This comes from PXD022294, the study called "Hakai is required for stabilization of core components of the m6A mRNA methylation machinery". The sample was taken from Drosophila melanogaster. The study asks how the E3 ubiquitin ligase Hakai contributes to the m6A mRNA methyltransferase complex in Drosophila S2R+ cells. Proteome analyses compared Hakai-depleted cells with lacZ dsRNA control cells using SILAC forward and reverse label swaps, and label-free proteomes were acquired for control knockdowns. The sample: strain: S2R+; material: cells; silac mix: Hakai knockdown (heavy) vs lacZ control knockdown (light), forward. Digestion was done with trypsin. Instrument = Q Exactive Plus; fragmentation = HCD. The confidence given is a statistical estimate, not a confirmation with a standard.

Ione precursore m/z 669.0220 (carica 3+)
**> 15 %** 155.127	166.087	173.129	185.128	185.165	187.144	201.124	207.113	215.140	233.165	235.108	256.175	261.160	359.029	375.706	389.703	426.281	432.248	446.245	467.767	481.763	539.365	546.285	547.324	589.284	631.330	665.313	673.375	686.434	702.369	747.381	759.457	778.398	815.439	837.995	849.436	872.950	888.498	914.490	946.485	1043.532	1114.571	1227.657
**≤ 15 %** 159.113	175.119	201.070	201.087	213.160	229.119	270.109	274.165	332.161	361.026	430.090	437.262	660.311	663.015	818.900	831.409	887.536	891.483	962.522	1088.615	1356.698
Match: LFDK(+8.01)HELAEC(+125.05)FLGLTK(+8.01) - near certain, 99%
Molecular formula: C80[13C]12H141N17[15N]4O26S | Calculated monoisotopic mass: 2004.0361 Da | Precursor mass error: +4.0 ppm | Cleavages seen: 15 of 15 | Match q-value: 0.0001 | From protein: GTPase-GDP dissociation stimulator vimar (vimar, A1Z6S7) | Residues: 38-53 | Taxon: Drosophila melanogaster | Neutral mass: 2004.044 Da | Order not shown by the fragments: none
Identified fragments:
y1+: 155.127
internal LA: 185.128
internal LT-CO: 187.144
internal AE: 201.087
internal LT: 215.140
a2+: 233.165
y2+: 256.175
b2+: 261.160
b6++: 389.703
y4+: 426.281
b7++: 446.245
b8++: 481.763
y5+: 539.365
b9++: 546.285
y15+++: 631.330
b10++: 660.311
p-H2O+++: 663.015
y6+: 686.434
y12++: 747.381
b6+: 778.398
y13++: 815.439
b13++: 818.900
y14++: 872.950
b7+: 891.483
y7+: 914.490
y15++: 946.485
b8+: 962.522
y8+: 1043.532
y9+: 1114.571
y10+: 1227.657
y11+: 1356.698